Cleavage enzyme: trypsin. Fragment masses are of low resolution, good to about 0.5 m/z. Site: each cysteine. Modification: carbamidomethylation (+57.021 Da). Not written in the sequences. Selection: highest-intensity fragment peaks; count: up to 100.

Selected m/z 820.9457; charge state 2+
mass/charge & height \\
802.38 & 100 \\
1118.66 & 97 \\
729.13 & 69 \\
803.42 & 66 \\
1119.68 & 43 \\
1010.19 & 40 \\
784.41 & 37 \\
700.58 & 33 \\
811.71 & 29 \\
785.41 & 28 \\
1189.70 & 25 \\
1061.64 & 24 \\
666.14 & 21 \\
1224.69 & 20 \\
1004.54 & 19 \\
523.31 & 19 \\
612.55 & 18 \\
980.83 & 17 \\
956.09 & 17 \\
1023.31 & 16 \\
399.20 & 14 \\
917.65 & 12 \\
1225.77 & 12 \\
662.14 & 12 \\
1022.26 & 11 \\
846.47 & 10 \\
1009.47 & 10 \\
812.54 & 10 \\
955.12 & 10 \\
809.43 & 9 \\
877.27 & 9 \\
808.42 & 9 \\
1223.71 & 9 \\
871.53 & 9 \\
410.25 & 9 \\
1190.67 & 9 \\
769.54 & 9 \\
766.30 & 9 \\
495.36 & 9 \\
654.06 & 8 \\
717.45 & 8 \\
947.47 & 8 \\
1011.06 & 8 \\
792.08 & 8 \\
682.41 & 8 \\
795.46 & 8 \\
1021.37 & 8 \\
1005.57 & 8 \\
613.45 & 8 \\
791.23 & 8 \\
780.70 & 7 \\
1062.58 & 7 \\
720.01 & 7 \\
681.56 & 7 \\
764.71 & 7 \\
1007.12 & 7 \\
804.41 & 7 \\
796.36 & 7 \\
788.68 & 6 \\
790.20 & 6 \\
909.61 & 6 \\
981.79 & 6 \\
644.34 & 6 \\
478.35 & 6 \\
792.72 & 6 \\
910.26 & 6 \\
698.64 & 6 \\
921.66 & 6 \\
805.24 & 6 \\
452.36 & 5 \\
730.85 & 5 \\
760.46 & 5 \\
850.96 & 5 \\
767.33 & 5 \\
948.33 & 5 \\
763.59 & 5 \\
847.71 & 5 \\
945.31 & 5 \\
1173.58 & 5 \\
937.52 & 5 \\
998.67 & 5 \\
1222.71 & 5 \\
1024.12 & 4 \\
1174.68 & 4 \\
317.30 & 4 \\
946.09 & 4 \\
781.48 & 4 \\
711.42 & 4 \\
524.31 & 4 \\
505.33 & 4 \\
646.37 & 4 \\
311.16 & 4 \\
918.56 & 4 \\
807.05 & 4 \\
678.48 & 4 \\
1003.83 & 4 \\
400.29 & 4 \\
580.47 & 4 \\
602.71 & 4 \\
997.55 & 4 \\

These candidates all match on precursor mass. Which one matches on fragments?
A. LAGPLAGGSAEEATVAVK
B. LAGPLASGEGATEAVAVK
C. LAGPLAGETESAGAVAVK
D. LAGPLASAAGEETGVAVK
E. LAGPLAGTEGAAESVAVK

(A)
b and y ion matches: 16 for A, 12 for B, 11 for C, 11 for D and 13 for E.

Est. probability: 99%
Peak assignments: 317.30 -> y3, 717.45 -> y7, 846.47 -> y8, 917.65 -> y9, 1004.54 -> y10, 1061.64 -> y11, 1118.66 -> y12, 1189.70 -> y13, 700.58 -> y15(2+), 729.13 -> y16(2+), 452.36 -> b5, 523.31 -> b6, 580.47 -> b7, 795.46 -> b10, 505.33 -> b6-H2O, 495.36 -> a6, 524.31 -> b6 13C, 918.56 -> y9 13C, 1005.57 -> y10 13C, 1062.58 -> y11 13C, 1119.68 -> y12 13C, 1190.67 -> y13 13C